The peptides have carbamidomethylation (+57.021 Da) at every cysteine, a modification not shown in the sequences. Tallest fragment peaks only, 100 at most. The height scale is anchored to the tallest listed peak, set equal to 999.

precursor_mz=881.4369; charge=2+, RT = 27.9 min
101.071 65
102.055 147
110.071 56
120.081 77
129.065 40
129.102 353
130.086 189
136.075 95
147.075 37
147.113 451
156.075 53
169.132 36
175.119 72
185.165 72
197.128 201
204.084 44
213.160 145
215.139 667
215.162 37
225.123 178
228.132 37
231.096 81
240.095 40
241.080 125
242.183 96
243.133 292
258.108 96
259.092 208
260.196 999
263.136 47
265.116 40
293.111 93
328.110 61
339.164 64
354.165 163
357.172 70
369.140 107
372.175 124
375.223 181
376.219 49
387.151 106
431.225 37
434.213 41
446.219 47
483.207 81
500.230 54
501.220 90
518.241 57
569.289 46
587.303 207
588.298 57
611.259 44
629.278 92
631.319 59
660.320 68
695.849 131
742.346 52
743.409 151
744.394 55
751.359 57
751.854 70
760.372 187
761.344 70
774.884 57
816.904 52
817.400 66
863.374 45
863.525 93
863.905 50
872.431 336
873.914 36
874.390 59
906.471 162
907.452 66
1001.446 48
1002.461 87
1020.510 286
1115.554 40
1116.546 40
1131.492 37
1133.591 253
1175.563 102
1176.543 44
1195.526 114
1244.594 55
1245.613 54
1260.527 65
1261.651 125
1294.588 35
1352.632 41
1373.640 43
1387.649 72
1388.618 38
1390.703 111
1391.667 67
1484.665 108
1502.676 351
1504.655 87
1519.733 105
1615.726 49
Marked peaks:
* 147.113 = y(1)
* 260.196 = y(2)
* 375.223 = y(3)
* 587.303 = y(5)
* 743.409 = y(6)
* 906.471 = y(7)
* 1020.510 = y(8)
* 1133.591 = y(9)
* 1261.651 = y(10)
* 1390.703 = y(11)
* 695.849 = y(11)^2
* 1519.733 = y(12)
* 760.372 = y(12)^2
* 816.904 = y(13)^2
* 243.133 = b(2)
* 372.175 = b(3)
* 501.220 = b(4)
* 629.278 = b(5)
* 1175.563 = b(9)
* 1387.649 = b(11)
* 1502.676 = b(12)
* 129.102 = y(1)-H2O
* 130.086 = y(1)-NH3
* 569.289 = y(5)-H2O
* 751.359 = y(12)-H2O^2
* 225.123 = b(2)-H2O
* 354.165 = b(3)-H2O
* 483.207 = b(4)-H2O
* 611.259 = b(5)-H2O
* 1001.446 = b(8)-H2O
* 1484.665 = b(12)-H2O
* 102.055 = a(1)
* 215.139 = a(2)
* 872.431 = p-H2O^2
* 228.132 = LN internal
* 231.096 = EE-CO internal
* 241.080 = EE-H2O internal
* 258.108 = EQ internal
* 259.092 = EE internal
* 369.140 = EEQ-H2O internal
* 387.151 = EEQ internal
* 434.213 = NYR internal
* 500.230 = IEEQ internal
* 101.071 = Imm-Q
* 136.075 = Imm-Y
* 751.854 = y(12)-H2O^2 isotope
* 817.400 = y(13)^2 isotope
Best candidate: EIEEQLNYRPDDLK (very high)
Theoretical neutral mass: 1760.8581 Da
Mass error: +0.7 ppm
Bonds covered: 12 of 13
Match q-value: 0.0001
Stretches of unproven order: P10-D11

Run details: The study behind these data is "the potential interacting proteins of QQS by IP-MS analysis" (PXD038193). This one is from Arabidopsis thaliana. Sample details: material: anthers; time: flower stage 12-15; genotype: wild type; extract: anti-FLAG immunoprecipitation. enzyme=trypsin. Instrument: LTQ; fragmentation: HCD.